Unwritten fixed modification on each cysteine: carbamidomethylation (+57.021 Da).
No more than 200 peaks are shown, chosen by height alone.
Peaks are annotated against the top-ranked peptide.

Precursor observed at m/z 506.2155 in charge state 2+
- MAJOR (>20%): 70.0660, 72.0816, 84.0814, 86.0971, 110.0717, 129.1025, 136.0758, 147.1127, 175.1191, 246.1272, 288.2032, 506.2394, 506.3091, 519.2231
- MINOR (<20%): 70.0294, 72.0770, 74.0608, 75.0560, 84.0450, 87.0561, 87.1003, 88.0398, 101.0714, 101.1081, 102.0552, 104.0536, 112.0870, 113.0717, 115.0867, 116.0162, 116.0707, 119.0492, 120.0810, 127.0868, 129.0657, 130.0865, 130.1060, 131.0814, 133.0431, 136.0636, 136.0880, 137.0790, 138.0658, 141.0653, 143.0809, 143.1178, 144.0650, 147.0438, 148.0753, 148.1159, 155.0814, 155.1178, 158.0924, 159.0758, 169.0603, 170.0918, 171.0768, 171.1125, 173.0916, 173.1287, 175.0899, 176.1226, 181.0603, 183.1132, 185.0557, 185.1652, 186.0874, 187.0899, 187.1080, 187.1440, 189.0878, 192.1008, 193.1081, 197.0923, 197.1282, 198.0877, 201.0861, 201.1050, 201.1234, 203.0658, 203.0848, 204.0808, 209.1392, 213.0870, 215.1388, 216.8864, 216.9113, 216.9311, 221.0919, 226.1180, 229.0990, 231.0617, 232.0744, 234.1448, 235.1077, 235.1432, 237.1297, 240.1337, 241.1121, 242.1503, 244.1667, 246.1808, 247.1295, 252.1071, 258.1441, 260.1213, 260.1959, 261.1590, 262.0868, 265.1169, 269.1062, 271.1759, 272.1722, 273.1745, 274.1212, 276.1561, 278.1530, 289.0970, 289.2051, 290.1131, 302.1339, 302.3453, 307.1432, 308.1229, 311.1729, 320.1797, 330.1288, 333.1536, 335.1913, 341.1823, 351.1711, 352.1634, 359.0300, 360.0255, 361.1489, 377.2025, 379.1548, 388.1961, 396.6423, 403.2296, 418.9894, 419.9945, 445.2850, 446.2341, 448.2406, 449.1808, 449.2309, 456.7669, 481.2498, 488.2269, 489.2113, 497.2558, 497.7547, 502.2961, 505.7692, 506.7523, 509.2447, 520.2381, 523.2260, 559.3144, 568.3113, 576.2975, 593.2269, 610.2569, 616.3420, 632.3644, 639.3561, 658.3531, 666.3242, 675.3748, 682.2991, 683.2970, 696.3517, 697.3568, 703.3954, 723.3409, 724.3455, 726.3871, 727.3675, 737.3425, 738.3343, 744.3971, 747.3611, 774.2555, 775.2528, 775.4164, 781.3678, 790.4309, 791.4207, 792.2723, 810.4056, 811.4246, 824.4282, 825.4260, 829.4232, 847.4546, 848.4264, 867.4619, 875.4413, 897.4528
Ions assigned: y1 +R 175.1191 | y4^2 +PCS 260.1213 | y5 +Y 682.2991 | y6 +V 781.3678 | b2 +DD 231.0617 | b3 +V 330.1288 | y1-NH3 158.0924 | a1 88.0398 | a2 203.0658 | a3 302.1339 | immonium P 70.0660 | immonium V 72.0816 | immonium R-NH3 112.0870 | immonium C(cam) 133.0431 | immonium Y 136.0758 | immonium Y+i 137.0790 | y1+i 176.1226 | y5+i 683.2970
Peptide matches: {"DDVYPCSR": 0.60}
Neutral mass: 1010.416 Da
Likely interfering peptide: LSGNHVDIR [z=2] - b2 201.1234 | b3 258.1441 | y2 288.2032 | y3 403.2296 | y4 502.2961 | b5 509.2447 | y5 639.3561 | b7 723.3409 | y8 897.4528

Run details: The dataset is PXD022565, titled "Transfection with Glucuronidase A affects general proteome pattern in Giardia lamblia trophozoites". The specimen is from Giardia duodenalis assemblage B. Experimental condition: strain: WBC6; material: trophozoites; genotype: wild type (untransfected); medium: modified TYI-S-33. Digestion enzyme: trypsin. Acquisition details: instrument Q Exactive HF, fragmentation HCD.